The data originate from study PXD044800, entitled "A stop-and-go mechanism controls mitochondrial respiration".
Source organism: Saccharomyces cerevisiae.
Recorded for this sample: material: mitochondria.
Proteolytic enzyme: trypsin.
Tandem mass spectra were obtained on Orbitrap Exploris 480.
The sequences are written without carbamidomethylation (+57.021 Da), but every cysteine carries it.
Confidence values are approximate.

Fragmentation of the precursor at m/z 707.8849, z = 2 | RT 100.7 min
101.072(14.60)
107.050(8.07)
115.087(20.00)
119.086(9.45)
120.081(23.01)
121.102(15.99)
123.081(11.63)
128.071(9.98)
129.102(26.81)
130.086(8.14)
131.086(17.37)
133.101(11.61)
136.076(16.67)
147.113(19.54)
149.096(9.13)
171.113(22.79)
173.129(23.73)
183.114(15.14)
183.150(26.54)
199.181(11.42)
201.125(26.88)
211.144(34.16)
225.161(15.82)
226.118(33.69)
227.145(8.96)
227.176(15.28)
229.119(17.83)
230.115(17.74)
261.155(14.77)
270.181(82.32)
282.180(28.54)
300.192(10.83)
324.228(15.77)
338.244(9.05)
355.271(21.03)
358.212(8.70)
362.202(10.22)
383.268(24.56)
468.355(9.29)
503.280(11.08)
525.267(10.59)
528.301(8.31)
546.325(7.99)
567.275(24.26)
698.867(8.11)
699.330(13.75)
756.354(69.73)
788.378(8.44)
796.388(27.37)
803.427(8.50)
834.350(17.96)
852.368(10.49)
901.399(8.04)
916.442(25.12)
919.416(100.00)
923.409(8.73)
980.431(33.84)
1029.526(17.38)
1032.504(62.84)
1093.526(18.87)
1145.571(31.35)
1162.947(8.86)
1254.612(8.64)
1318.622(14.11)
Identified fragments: 147.113 y1, 261.155 y2, 362.202 y3, 525.267 y4, 699.330 y6, 756.354 y7, 919.416 y8, 1032.504 y9, 1145.571 y10, 171.113 b2, 270.181 b3, 383.268 b4, 129.102 y1-18, 130.086 y1-17, 901.399 y8-18, 355.271 a4, 698.867 parent-18(2+), 136.076 imm. Y
Proposed peptides:
- LGVLLYGSSYTNK - 0.99
Matched intensity: 43%; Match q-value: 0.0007; From protein: Magnesium transporter MRS2, mitochondrial (MRS2, Q01926); Protein's organism: Saccharomyces cerevisiae; Neutral mass: 1413.755 Da